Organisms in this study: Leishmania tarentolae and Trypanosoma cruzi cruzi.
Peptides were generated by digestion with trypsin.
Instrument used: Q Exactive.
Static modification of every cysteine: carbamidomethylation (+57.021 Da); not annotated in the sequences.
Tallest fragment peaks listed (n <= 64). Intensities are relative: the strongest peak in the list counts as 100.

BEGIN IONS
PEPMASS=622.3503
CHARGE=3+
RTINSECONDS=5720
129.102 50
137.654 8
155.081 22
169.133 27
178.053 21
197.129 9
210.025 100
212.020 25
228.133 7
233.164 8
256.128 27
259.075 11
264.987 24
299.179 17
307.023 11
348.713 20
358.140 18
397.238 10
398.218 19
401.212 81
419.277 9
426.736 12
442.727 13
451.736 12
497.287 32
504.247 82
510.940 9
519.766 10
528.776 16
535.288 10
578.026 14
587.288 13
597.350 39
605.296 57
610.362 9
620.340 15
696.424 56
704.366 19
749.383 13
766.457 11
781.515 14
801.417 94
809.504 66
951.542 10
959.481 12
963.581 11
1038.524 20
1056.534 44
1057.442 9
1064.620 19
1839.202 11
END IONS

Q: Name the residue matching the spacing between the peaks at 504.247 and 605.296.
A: Spacing 101.049 -> threonine (T), residue mass 101.048.

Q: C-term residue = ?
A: Lysine (K)

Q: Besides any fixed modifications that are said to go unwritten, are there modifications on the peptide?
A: Modifications to report: none.

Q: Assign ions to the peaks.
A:
- 129.102: y1-H2O
- 155.081: int(PG)
- 169.133: int(PV-CO)
- 197.129: int(PV)
- 256.128: int(PGT)
- 299.179: b5++
- 348.713: b6++
- 358.140: int(PME)
- 398.218: int(LFH)
- 401.212: y7++
- 442.727: y8-H2O++
- 451.736: y8++
- 497.287: int(LFHV)
- 504.247: y4
- 519.766: y10-H2O++
- 528.776: y10++
- 587.288: y5-H2O
- 597.350: b5
- 605.296: y5
- 696.424: b6
- 704.366: y6
- 801.417: y7
- 809.504: b7
- 959.481: y9
- 963.581: b9
- 1038.524: y10-H2O
- 1056.534: y10
- 1064.620: b10

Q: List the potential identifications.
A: AKLFHVIPGTPVTPMEK, firm, 99%

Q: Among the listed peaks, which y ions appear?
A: y4, y5, y6, y7, y8, y9 and y10.